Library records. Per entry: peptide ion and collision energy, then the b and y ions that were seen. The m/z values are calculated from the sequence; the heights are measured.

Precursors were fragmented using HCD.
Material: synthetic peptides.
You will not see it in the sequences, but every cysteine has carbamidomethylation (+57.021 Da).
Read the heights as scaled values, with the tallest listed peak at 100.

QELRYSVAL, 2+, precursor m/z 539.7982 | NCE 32
132.102 100 y1
203.139 90 y2
258.108 9 b2
302.207 2 y3
345.682 2 b5 2+
371.193 14 b3
389.198 26 b6 2+
438.732 5 b7 2+
474.251 15 b8 2+
527.294 8 b4
708.404 13 y6
777.389 52 b6
821.488 45 y7
876.457 80 b7
947.495 53 b8
950.531 14 y8

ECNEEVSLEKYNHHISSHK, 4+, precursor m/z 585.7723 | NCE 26
147.113 8 y1
290.081 4 b2
354.693 4 y6 2+
458.236 6 y4
527.271 32 y13 3+
560.294 25 y14 3+
561.776 4 y9 2+
571.320 6 y5
603.308 37 y15 3+
625.823 5 y10 2+
646.322 30 y16 3+
684.336 100 y17 3+
690.344 5 y11 2+
731.992 7 b18 3+
737.680 9 y18 3+
746.886 7 y12 2+
790.402 26 y13 2+
839.937 7 y14 2+
904.458 9 y15 2+

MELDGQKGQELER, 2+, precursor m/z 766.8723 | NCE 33
175.119 47 y1
261.090 78 b2
304.162 10 y2
374.174 12 b3
417.246 15 y3
430.235 18 y7 2+
489.201 11 b4
522.775 25 y9 2+
546.288 8 y4
580.289 28 y10 2+
636.831 56 y11 2+
674.347 10 y5
701.352 27 y12 2+
731.368 100 y6
859.463 55 y7
987.522 17 y8
1044.543 59 y9
1116.499 7 b10
1159.570 42 y10
1272.654 22 y11

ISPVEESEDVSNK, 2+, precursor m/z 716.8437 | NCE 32
147.113 6 y1
201.123 15 b2
261.156 10 y2
298.176 3 b3
348.188 22 y3
397.245 2 b4
447.256 14 y4
526.287 2 b5
562.283 8 y5
568.259 1 y10 2+
616.786 100 y11 2+
655.330 1 b6
660.302 12 y12 2+
691.326 7 y6
778.358 23 y7
907.400 28 y8
986.431 1 b9
1036.443 74 y9
1135.511 24 y10
1232.564 21 y11
1319.596 4 y12

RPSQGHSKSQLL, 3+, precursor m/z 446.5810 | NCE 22
132.102 26 y1
245.186 13 y2
332.170 23 b6 2+
375.686 5 b7 2+
406.735 3 y7 2+
435.246 7 y8 2+
439.733 5 b8 2+
469.252 4 b4
483.249 6 b9 2+
526.273 8 b5
547.279 41 b10 2+
588.372 3 y5
603.821 100 b11 2+
675.404 20 y6

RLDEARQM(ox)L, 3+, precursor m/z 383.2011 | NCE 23
132.102 6 y1
257.635 1 b4 2+
270.192 2 b2
279.137 1 y2
371.204 14 b6 2+
385.219 10 b3
435.233 100 b7 2+
508.751 67 b8 2+
514.262 14 b4
563.297 4 y4
634.334 1 y5